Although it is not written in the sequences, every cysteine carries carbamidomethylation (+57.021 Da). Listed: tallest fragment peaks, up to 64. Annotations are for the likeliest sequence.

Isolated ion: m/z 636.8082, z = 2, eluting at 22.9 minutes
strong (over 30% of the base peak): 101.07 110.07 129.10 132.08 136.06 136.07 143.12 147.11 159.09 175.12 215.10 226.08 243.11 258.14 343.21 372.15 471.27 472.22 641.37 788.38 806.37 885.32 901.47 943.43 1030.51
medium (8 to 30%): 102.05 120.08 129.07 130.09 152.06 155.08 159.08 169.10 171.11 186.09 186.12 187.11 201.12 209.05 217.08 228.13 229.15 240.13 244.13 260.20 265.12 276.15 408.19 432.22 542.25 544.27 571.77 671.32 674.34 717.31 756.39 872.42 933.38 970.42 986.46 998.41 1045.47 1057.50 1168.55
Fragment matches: 175.12 is y1 +R, 432.22 is y3 +QE, 674.34 is y5 +EL, 788.38 is y6 +N, 901.47 is y7 +I, 1030.51 is y8 +E, 243.11 is b2 +NQ, 372.15 is b3 +E, 226.08 is b2-NH3, 101.07 is Q immonium, 102.05 is E immonium
Assignment: NQEINELQER
Match confidence: strong
Modifications: none; Mass error: -6.9 ppm; Share of listed intensity explained: 24%; Backbone bonds with an ion: 6 of 9; Observed mass: 1271.602 Da; Residues whose order the peaks leave open: N1-Q2, E6-L7, Q8-E9

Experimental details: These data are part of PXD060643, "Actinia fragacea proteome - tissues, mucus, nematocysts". The sample is from Actinia fragacea. Recorded for this sample: extract: SDT buffer protein extract, trypsin digest. Peptides were produced with trypsin as the protease. The data come from Q Exactive HF.